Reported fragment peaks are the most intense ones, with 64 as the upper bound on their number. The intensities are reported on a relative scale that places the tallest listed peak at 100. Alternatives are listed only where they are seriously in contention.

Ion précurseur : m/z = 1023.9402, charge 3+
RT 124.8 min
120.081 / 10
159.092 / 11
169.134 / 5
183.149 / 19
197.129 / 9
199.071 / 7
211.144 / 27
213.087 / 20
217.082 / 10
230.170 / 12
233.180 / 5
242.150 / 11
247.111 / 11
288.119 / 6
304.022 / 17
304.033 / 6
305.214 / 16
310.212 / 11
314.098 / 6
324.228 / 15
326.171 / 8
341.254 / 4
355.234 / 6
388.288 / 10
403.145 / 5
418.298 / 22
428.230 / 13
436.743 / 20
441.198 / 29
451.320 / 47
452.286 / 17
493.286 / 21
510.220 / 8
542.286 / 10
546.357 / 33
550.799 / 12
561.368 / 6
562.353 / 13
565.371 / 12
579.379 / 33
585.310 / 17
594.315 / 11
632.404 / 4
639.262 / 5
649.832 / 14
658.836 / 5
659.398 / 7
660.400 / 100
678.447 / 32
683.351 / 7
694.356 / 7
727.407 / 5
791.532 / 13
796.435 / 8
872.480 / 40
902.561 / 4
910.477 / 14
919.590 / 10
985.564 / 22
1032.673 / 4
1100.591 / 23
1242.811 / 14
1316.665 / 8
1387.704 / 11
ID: [TMTpro]-LQNPDLDSEALLTLPLLQLVQK[TMTpro]
Posterior probability: 99%
Other candidates: none in contention
Modifications: a TMTpro tag on the N-terminus and a TMTpro tag on K22; Formula: C127[13C]14H239N29[15N]4O41; Precursor error: +0.2 ppm; Intensity explained: 68%; Bonds covered: 15 of 21; Precursor neutral mass: 3068.799 Da
Annotated peaks: y1+ at 451.32; y2+ at 579.38; y3+ at 678.45; y4+ at 791.53; y5+ at 919.59; y6+ at 1032.67; y8+ at 1242.81; b1+ at 418.30; b2+ at 546.36; b3+ at 660.40; b5+ at 872.48; b6+ at 985.56; b7+ at 1100.59; b9+ at 1316.67; b10+ at 1387.70; y2-H2O+ at 561.37; y2-NH3+ at 562.35; y5-NH3+ at 902.56; a3+ at 632.40; int. LP-CO at 183.15; int. SE-H2O at 199.07; int. LP at 211.14; int. PD at 213.09; int. SE at 217.08; int. LQ at 242.15; int. SEA at 288.12; int. LPL at 324.23; int. PDL at 326.17; int. LLQ at 355.23; int. DSEA at 403.15; int. PDLD at 441.20; int. PLLQ at 452.29; int. PLLQL at 565.37; tag ion at 305.21

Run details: Organism(s): Rattus norvegicus. The protease here was trypsin. Recorded with HCD fragmentation (instrument: Q Exactive HF).